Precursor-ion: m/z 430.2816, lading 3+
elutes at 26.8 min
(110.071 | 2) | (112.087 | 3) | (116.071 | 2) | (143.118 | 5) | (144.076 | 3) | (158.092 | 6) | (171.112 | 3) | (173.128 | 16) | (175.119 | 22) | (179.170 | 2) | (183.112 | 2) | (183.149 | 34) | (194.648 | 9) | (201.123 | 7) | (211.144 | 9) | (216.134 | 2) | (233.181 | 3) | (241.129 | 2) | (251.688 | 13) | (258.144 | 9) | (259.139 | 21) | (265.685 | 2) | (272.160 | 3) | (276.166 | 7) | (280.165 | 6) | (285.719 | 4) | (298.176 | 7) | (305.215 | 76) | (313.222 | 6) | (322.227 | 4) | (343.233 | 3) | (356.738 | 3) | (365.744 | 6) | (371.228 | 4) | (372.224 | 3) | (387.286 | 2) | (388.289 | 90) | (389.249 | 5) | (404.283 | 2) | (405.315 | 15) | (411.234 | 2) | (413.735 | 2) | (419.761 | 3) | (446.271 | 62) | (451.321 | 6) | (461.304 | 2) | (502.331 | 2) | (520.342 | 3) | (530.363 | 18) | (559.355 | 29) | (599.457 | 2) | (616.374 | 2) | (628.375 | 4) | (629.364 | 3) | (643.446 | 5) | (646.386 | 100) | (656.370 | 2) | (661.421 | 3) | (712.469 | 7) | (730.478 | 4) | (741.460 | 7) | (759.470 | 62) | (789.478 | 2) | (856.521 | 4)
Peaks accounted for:
112.087	Imm-R-NH3
143.118	int. LG-CO
158.092	y1-NH3
171.112	int. LG
173.128	int. LS-CO
175.119	y1
183.112	int. LS-H2O
183.149	int. PL-CO
201.123	int. LS
211.144	int. PL
216.134	y6+++
258.144	int. SLG
259.139	y2-NH3
265.685	b2++
272.160	int. GIT
276.166	y2
280.165	int. PLS-H2O
298.176	int. PLS
305.215	cleaved tag
313.222	b3-H2O++
322.227	b3++
356.738	b4-H2O++
365.744	b4++
371.228	int. LSLG
372.224	y3-NH3
389.249	y3
405.315	a1
419.761	y8-H2O++
446.271	y4
530.363	b2
559.355	y5
628.375	y6-H2O
629.364	y6-NH3
643.446	b3
646.386	y6
712.469	b4-H2O
730.478	b4
741.460	y7-H2O
759.470	y7
856.521	y8
Proposed sequence: K(tmtpro)PLSLGITR
Reliability: very strong
Runners-up: none in contention
Mods: a TMTpro tag on K1 | Precursor error: +2.4 ppm | Bonds covered: 8 of 8 | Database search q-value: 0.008 | Protein's organism: Homo sapiens | Measured neutral mass: 1287.823 Da | Order not shown by the fragments: none

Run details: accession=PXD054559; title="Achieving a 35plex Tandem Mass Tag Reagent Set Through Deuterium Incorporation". Source organism: Homo sapiens. Sample details: material: cells. The protease here was trypsin. Method used for fragmentation: HCD.